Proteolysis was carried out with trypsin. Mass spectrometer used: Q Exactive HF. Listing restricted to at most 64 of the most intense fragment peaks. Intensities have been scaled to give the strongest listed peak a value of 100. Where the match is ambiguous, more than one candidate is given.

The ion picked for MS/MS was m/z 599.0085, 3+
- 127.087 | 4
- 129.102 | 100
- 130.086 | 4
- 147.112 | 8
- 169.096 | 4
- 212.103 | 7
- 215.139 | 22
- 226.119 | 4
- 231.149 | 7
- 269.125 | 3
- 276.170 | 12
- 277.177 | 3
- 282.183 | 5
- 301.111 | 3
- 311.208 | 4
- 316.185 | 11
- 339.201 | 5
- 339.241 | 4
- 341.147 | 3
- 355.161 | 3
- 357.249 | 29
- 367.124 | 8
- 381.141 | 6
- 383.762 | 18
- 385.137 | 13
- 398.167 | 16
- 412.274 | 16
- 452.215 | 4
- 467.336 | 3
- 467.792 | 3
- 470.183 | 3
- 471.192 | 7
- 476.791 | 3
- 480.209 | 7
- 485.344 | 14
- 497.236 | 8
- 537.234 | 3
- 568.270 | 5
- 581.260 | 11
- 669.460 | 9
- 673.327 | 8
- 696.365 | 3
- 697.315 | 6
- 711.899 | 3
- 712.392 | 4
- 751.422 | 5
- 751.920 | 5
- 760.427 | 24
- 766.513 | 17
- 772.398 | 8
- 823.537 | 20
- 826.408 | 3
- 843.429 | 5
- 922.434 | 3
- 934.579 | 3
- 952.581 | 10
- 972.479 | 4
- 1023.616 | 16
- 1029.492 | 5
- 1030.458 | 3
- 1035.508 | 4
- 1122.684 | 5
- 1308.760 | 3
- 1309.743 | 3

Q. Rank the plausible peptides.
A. FKPNGEVAEGPAIKPLK, very high, 99%

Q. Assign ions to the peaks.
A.
  129.102 y1-H2O
  130.086 y1-NH3
  147.112 y1
  169.096 int(PA)
  212.103 int(PN)
  226.119 int(GPA)
  269.125 int(PNG)
  276.170 b2
  282.183 int(PAI)
  301.111 int(NGE)
  339.201 int(GPAI)
  339.241 y3-H2O
  355.161 int(AEGP)
  357.249 y3
  383.762 y7^2+
  398.167 int(PNGE)
  412.274 y8^2+
  467.336 y4-H2O
  467.792 y9-H2O^2+
  476.791 y9^2+
  485.344 y4
  497.236 int(PNGEV)
  568.270 int(PNGEVA)
  669.460 y6
  673.327 b6
  711.899 y14^2+
  751.422 y15-H2O^2+
  751.920 y15-NH3^2+
  760.427 y15^2+
  766.513 y7
  772.398 b7
  823.537 y8
  826.408 b8-NH3
  843.429 b8
  934.579 y9-H2O
  952.581 y9
  972.479 b9
  1023.616 y10
  1029.492 b10
  1122.684 y11
  1308.760 y13

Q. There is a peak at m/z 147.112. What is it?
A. At m/z 147.112 the ion is y1, which denotes the last residue (K), charge 1+.